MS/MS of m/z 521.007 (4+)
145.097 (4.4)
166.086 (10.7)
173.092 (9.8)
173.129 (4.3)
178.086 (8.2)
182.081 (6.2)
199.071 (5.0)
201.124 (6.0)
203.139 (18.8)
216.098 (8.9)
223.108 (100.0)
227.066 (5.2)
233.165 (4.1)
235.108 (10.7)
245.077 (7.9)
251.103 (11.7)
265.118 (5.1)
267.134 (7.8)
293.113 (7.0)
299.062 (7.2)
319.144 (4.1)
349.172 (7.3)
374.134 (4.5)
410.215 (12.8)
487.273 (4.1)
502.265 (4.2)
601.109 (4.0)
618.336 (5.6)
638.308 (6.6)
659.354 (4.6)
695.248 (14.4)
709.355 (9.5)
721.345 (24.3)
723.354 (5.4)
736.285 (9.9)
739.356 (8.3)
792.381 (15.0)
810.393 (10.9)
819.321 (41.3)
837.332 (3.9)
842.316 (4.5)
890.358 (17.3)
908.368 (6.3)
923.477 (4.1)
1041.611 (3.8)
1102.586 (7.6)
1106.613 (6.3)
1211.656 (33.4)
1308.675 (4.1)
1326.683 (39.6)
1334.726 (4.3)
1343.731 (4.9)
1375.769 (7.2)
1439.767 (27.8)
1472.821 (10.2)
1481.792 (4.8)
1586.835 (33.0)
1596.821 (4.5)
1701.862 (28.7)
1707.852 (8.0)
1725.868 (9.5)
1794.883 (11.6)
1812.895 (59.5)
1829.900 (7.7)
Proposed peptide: SYEDFLDARFKTMKKDS
Est. probability: 0.99
Next best: none
Monoisotopic mass: 2079.9935 Da; Cleavages seen: 8 of 16; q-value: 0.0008; Protein: Leucyl-cystinyl aminopeptidase (LNPEP, Q9UIQ6); Organism: Homo sapiens; Neutral mass: 2079.999 Da; Order not shown by the fragments: S1-Y2, A8-K11, T12-K14, K15-S17
Assignments: 166.086 is y_3-H2O++ | 223.108 is a_2 | 227.066 is internal ED-H2O | 245.077 is internal ED | 251.103 is b_2 | 265.118 is internal YE-CO | 293.113 is internal YE | 349.172 is y_3 | 709.355 is y_6 | 1211.656 is y_10 | 1308.675 is y_11-H2O | 1326.683 is y_11 | 1439.767 is y_12 | 1586.835 is y_13 | 1701.862 is y_14 | 1812.895 is y_15-H2O

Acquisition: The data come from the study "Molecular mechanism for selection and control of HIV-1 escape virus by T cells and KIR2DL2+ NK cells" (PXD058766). Species in the dataset: Homo sapiens and Human immunodeficiency virus 1. The sample: strain: CD4.221-C*12:02; material: B lymphoblastoid cells; treatment: HIV-1 NL4-3 PolV472A infection; genotype: virus Pol V472A mutant; time: 3 days post infection; extract: HLA class I peptides (W6/32 immunoprecipitation); fraction: odd fraction pool. Prep note: protease digestion skipped. Spectra from Q Exactive HF.